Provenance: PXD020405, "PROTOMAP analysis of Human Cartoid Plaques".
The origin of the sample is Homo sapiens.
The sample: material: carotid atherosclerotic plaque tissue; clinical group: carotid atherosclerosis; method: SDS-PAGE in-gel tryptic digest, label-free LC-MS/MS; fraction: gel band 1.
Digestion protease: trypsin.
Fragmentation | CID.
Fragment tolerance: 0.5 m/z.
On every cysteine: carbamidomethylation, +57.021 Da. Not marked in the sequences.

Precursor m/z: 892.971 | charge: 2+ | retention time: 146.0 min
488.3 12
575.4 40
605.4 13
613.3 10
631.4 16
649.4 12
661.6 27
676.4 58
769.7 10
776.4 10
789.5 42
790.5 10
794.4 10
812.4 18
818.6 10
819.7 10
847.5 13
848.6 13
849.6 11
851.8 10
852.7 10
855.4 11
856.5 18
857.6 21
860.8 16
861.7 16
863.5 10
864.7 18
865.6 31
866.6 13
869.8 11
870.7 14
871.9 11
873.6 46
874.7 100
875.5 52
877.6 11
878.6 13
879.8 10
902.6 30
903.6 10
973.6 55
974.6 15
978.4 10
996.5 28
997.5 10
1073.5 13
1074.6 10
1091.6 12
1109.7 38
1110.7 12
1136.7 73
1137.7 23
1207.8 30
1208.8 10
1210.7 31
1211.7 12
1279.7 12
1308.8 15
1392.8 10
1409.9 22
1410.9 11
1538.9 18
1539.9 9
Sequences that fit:
* M(ox)VETTAYALLTSLN(deam)LK - 0.95
Calculated monoisotopic mass: 1783.9278 Da | Intensity explained: 55% | Bonds covered: 11 of 15 | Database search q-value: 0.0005 | Order taken from the database: M1-V2, L13-K16
Marked peaks: {"1136.7": "y10", "676.4": "y6", "973.6": "y9", "789.5": "y7", "575.4": "y5", "1109.7": "b10", "1210.7": "b11", "1207.8": "y11", "902.6": "y8", "996.5": "b9", "1137.7": "y10 iso1", "1409.9": "y13", "812.4": "b7", "1538.9": "y14", "631.4": "b6-H2O", "1308.8": "y12", "974.6": "y9 iso1", "649.4": "b6", "1279.7": "b12-H2O", "488.3": "y4", "1091.6": "b10-H2O", "1110.7": "b10 iso1", "1211.7": "b11 iso1", "855.4": "a8", "1410.9": "y13 iso1", "1392.8": "b13-H2O or y13-NH3", "794.4": "b7-H2O", "978.4": "b9-H2O", "790.5": "y7 iso1", "1208.8": "y11 iso1", "997.5": "b9 iso1", "903.6": "y8 iso1", "1539.9": "y14 iso1"}